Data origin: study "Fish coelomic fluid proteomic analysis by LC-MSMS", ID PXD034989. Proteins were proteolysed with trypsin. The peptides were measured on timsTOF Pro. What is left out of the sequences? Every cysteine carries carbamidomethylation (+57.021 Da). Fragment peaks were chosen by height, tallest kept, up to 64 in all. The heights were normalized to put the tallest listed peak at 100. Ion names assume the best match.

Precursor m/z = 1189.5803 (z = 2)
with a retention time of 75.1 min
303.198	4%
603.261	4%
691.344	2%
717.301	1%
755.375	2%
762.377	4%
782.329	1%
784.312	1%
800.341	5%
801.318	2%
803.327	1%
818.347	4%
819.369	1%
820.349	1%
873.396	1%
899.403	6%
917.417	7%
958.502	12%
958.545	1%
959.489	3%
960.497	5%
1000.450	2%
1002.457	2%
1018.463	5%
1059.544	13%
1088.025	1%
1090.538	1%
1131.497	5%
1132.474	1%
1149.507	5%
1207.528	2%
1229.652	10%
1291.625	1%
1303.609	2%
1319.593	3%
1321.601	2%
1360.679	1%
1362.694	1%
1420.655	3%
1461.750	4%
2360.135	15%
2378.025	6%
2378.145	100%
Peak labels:
- 303.198: y3
- 691.344: y6
- 762.377: y7
- 958.502: y9
- 1059.544: y10
- 1229.652: y12
- 1360.679: y13
- 1461.750: y14
- 603.261: b6
- 717.301: b7
- 818.347: b8
- 917.417: b9
- 1018.463: b10
- 1149.507: b11
- 1319.593: b13
- 1420.655: b14
- 800.341: b8-H2O
- 801.318: b8-NH3
- 899.403: b9-H2O
- 1000.450: b10-H2O
- 1131.497: b11-H2O
- 1132.474: b11-NH3
- 2378.145: prec
Ranked matches:
1) VTDTADNTVTMGITPVADCIVGK (0.99)
Mods: only the fixed ones; Calculated monoisotopic mass: 2377.1505 Da; Intensity explained: 79%; Bond coverage: 11 of 22; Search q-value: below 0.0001; Measured neutral mass: 2377.146 Da; Order not shown by the fragments: V1-D6, G12-I13, P15-V16, D18-I20, V21-K23